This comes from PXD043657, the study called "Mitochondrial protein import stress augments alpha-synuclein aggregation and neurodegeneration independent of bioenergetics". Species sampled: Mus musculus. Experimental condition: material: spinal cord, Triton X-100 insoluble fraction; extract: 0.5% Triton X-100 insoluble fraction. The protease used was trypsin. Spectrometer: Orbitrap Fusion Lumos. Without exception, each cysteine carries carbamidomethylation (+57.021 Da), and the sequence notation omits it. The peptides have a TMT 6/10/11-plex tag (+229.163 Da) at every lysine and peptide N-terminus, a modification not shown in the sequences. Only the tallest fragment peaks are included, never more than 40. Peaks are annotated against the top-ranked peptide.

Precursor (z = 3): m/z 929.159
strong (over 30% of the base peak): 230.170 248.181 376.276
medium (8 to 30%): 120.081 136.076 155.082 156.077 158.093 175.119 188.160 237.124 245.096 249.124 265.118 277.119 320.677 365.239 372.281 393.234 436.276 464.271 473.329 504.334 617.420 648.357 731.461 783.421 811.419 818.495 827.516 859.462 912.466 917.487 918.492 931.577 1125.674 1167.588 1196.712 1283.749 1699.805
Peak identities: 376.276 is y1, 504.334 is y2, 617.420 is y3, 731.461 is y4, 818.495 is y5, 931.577 is y6, 393.234 is b1, 464.271 is b2, 648.357 is b4, 811.419 is b5, 912.466 is b6, 1167.588 is b9, 365.239 is a1, 436.276 is a2, 783.421 is a5, 136.076 is immonium Y, 230.170 is cleaved tag
Proposed peptide: YAPSYTPSAPM(ox)DTNLLSNIQK
Confidence: 0.99
Modified residues: oxidation on M11; Molecular formula: C118[13C]8H199N27[15N]2O39S; Monoisotopic mass: 2784.4410 Da; Bond coverage: 12 of 20; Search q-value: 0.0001; Protein's organism: Mus musculus; Precursor neutral mass: 2784.455 Da; Order taken from the database: P3-S4, P7-A9, P10-L15